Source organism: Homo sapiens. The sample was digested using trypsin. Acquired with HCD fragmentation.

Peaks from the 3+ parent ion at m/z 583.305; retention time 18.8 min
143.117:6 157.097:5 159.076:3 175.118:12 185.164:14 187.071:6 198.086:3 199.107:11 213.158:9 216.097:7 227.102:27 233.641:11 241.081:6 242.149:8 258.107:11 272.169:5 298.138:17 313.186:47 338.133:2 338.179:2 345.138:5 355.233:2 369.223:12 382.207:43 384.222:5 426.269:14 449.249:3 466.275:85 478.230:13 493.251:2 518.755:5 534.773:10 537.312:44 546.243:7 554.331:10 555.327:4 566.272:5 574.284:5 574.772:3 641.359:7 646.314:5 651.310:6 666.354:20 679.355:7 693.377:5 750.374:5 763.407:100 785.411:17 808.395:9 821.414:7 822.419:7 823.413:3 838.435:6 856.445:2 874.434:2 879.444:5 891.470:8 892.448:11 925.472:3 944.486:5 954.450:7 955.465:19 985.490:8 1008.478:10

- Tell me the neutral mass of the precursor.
  Neutral mass = 3 × (m/z − 1.00728) = 1746.893 Da.

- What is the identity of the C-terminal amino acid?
  R (arginine).

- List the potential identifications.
  [Acetyl]-AAKLQSSQEPEAPPPR (0.99)

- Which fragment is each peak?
  157.097 b(3)^2+; 175.118 y(1); 198.086 internal-QS-H2O; 199.107 internal-EP-CO; 216.097 internal-QS; 227.102 internal-EP; 233.641 y(4)^2+; 242.149 internal-LQ; 258.107 internal-QE; 272.169 y(2); 298.138 internal-PEA; 313.186 b(3); 345.138 internal-SQE; 369.223 y(3); 382.207 y(7)^2+; 426.269 b(4); 449.249 y(4)-NH3; 466.275 y(4); 493.251 b(9)^2+; 537.312 y(5); 554.331 b(5); 641.359 b(6); 666.354 y(6); 763.407 y(7); 838.435 b(8)-H2O; 856.445 b(8); 874.434 y(8)-H2O; 892.448 y(8); 985.490 b(9)

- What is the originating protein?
  Melanoma-associated antigen D2 (MAGED2, Q9UNF1), residues 259 to 274.

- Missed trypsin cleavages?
  Cleavage did not occur after K3; the total is 1.

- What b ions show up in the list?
  b3, b4, b5, b6, b8 and b9.